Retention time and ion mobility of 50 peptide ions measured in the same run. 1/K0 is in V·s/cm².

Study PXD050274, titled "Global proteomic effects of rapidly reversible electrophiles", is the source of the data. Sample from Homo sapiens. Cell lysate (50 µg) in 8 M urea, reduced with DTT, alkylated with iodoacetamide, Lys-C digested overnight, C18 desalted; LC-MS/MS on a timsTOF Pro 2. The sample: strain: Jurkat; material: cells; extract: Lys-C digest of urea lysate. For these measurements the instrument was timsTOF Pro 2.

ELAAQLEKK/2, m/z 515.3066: 19.3 min, 1/K0 0.878
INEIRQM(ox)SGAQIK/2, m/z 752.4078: 18.7 min, 1/K0 1.003
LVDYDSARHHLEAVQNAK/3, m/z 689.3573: 25.0 min, 1/K0 0.929
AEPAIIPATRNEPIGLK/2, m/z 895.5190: 30.9 min, 1/K0 1.166
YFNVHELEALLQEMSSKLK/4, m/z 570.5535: 51.3 min, 1/K0 0.864
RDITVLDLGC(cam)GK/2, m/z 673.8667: 30.5 min, 1/K0 0.984
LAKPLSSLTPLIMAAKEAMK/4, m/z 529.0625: 44.1 min, 1/K0 0.893
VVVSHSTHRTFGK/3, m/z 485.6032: 13.6 min, 1/K0 0.775
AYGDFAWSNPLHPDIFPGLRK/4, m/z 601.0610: 41.1 min, 1/K0 0.878
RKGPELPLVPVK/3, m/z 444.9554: 27.4 min, 1/K0 0.837
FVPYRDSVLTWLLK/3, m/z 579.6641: 46.3 min, 1/K0 0.814
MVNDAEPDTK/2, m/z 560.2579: 16.6 min, 1/K0 0.854
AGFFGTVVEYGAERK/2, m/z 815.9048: 34.4 min, 1/K0 1.095
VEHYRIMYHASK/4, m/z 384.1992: 18.4 min, 1/K0 0.744
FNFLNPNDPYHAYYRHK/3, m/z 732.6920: 30.4 min, 1/K0 0.926
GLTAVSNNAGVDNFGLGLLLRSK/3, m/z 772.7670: 43.6 min, 1/K0 1.045
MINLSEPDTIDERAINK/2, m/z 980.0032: 31.1 min, 1/K0 1.189
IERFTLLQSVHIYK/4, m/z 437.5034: 34.9 min, 1/K0 0.807
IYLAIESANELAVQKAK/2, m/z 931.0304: 34.2 min, 1/K0 1.201
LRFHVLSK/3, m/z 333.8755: 23.1 min, 1/K0 0.714
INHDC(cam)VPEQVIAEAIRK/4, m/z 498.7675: 32.3 min, 1/K0 0.766
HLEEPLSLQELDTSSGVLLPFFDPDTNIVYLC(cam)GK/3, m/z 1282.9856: 53.7 min, 1/K0 1.105
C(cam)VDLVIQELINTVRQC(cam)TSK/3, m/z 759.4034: 51.5 min, 1/K0 1.014
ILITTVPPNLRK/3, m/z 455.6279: 30.3 min, 1/K0 0.711
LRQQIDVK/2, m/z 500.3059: 17.5 min, 1/K0 0.871
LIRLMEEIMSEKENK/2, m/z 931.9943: 35.1 min, 1/K0 1.137
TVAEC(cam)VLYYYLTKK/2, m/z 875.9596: 41.1 min, 1/K0 1.156
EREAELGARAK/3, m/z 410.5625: 12.9 min, 1/K0 0.718
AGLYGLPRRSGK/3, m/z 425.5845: 20.6 min, 1/K0 0.738
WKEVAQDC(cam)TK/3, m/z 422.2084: 17.2 min, 1/K0 0.783
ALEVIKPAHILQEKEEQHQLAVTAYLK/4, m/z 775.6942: 33.5 min, 1/K0 1.024
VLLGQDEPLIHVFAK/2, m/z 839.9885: 40.1 min, 1/K0 1.154
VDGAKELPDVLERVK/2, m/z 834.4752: 30.6 min, 1/K0 1.097
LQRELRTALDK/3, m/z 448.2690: 20.2 min, 1/K0 0.773
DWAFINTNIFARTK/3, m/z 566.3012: 43.0 min, 1/K0 0.825
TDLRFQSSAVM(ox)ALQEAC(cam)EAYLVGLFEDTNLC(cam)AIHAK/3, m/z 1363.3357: 54.3 min, 1/K0 1.267
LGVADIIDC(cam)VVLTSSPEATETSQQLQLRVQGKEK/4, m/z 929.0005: 47.1 min, 1/K0 1.144
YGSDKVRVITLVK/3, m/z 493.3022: 26.3 min, 1/K0 0.820
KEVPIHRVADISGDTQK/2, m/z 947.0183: 19.9 min, 1/K0 1.114
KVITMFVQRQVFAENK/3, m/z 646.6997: 30.1 min, 1/K0 0.898
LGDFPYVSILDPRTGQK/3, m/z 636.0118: 41.0 min, 1/K0 0.931
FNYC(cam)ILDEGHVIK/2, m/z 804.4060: 33.9 min, 1/K0 1.097
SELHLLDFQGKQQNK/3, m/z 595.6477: 29.0 min, 1/K0 0.878
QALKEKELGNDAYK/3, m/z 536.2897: 18.1 min, 1/K0 0.827
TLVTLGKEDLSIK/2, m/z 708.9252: 31.7 min, 1/K0 1.069
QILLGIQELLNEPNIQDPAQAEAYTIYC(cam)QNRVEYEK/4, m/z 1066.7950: 47.8 min, 1/K0 1.201
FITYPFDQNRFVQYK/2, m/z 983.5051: 36.7 min, 1/K0 1.163
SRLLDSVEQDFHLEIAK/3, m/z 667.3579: 40.1 min, 1/K0 0.944
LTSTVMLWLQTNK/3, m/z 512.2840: 41.8 min, 1/K0 0.816
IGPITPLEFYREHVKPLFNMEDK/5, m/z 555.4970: 43.9 min, 1/K0 0.829